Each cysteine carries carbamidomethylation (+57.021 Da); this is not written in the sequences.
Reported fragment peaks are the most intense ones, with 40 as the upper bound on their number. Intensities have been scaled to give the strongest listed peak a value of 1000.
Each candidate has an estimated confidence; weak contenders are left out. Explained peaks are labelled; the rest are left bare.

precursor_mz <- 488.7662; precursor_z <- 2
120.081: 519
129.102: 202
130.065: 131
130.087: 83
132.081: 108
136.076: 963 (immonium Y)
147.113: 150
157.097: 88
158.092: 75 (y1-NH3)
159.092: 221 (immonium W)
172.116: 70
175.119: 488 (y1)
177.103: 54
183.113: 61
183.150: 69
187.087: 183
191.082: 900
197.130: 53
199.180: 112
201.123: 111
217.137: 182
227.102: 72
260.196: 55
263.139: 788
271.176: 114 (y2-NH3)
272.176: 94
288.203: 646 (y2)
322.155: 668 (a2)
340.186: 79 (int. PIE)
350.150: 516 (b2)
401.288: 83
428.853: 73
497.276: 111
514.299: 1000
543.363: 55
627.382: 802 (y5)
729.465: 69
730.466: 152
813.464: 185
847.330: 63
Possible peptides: {"WYPIELR": 0.35, "WYPLEIR": 0.35, "WYIPELR": 0.05, "something else": 0.25}

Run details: The protease here was trypsin. Spectra from Q Exactive.